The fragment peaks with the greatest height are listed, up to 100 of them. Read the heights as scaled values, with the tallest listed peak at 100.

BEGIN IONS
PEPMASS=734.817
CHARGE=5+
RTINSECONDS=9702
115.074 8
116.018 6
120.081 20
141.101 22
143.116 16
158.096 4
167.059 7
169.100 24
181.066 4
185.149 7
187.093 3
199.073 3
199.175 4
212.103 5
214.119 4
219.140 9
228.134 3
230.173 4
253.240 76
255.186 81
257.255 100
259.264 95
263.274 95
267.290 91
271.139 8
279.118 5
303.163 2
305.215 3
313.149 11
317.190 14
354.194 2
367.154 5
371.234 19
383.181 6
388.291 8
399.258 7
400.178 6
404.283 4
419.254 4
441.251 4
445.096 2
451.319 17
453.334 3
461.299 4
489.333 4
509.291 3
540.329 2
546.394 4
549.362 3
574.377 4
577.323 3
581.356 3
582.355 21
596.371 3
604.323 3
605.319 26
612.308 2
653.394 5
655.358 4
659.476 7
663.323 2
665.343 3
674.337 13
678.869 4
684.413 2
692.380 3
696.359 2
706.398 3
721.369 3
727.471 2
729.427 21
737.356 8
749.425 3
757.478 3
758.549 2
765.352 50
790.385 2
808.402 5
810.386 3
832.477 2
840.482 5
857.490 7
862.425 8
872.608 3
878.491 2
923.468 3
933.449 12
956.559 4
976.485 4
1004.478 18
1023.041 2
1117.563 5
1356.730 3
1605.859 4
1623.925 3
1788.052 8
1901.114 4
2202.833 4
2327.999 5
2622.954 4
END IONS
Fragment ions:
| m/z | ion |
|---|---|
| 451.32 | y1 |
| 582.36 | y2 |
| 729.43 | y3 |
| 857.49 | y4 |
| 956.56 | y5 |
| 1788.05 | y10 |
| 1901.11 | y11 |
| 419.25 | b1 |
| 605.32 | b3 |
| 765.35 | b4 |
| 933.45 | b6 |
| 1004.48 | b7 |
| 1117.56 | b8 |
| 577.32 | a3 |
| 737.36 | a4 |
| 976.49 | a7 |
| 120.08 | Imm-F |
| 305.22 | whole tag |
Best hit: [TMTpro]-NGEC[Carbamidomethyl]PAALVGGINVLLK[TMTpro]PNTSVQFMK[TMTpro] (prob. 0.99)
Molecular formula: C145[13C]21H276N36[15N]6O45S2 | Calculated mass: 3669.0568 Da | Explained intensity: 20% | Bond coverage: 13 of 25 | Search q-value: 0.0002 | Neutral mass: 3669.049 Da

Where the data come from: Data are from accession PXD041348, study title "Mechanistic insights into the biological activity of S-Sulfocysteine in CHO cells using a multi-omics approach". The sample material stems from Cricetulus griseus. Conditions of this sample: run type: fraction series; strain: CHO-K1 GS; material: cells; extract: tryptic peptides, high pH reversed-phase fraction; fraction: fraction 4. The digest was prepared with trypsin. Mass spectrometer used: timsTOF Pro.